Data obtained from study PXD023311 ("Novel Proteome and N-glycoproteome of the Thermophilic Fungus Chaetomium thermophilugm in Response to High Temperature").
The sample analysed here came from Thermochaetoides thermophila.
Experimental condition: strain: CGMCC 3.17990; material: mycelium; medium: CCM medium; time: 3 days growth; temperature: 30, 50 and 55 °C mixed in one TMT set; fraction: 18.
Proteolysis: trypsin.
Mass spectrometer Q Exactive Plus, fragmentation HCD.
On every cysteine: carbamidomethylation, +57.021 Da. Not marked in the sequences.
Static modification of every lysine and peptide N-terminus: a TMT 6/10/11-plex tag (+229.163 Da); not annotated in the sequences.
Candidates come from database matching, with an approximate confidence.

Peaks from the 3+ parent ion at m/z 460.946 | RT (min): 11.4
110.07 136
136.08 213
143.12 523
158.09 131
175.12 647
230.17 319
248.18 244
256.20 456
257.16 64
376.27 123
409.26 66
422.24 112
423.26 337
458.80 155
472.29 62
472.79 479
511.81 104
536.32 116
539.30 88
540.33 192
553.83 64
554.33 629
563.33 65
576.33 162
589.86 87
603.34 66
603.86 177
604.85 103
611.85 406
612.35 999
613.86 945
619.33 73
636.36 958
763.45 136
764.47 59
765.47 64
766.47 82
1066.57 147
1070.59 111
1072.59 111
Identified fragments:
- 175.12: y1
- 536.32: y4
- 511.81: y6^2
- 423.26: b3^2
- 472.79: b4^2
- 554.33: b5^2
- 603.86: b6^2
- 158.09: y1-NH3
- 257.16: y2-NH3
- 136.08: Y immonium
- 230.17: cleaved tag
Assignment: EKEVYVR
Match confidence: very high, 98%
Alternative assignments: none found
Modifications: only the fixed ones | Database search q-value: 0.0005 | Measured neutral mass: 1379.816 Da